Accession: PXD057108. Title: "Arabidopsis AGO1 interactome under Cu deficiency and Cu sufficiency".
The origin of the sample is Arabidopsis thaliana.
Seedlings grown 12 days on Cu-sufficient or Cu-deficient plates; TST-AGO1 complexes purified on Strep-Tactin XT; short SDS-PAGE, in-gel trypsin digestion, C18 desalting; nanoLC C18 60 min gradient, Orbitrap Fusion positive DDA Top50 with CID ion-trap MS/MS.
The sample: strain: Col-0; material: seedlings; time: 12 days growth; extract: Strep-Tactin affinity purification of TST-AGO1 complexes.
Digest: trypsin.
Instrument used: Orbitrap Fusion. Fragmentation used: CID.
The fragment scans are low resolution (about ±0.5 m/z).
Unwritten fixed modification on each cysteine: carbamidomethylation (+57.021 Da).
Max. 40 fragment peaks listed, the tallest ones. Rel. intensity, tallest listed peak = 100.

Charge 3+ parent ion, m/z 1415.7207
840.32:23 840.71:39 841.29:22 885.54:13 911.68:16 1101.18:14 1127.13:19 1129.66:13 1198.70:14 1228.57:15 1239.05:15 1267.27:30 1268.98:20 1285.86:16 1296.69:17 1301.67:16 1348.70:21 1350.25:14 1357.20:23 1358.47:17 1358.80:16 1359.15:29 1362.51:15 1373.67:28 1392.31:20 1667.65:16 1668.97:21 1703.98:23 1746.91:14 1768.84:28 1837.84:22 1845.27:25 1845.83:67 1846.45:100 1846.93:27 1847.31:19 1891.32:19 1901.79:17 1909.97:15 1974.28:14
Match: LLSLQPTSADVVYKEVN[Deamidated]DSELSSPSSDNLEDAPPSISLVK
Conf.: unlikely
Also possible: LLSLQPTSADVVYKEVNDSELSSPSSDN[Deamidated]LEDAPPSISLVK [unlikely]; LLSLQPTSADVVYKEVNDSELSSPSSDNLEDAPPSISLVK with an M+1 precursor [unlikely]
Precursor neutral mass: 4244.140 Da
Interpreted peaks for the first candidate:
- 840.71: y8
- 1268.98: y12
- 1768.84: y17
- 1746.91: y33 2+
- 1198.70: y34 3+
- 1845.83: y35 2+
- 1909.97: y36 2+
- 1974.28: b18
- 1239.05: b23 2+
- 911.68: y9 or b9
- 1667.65: b31 2+ or y31 2+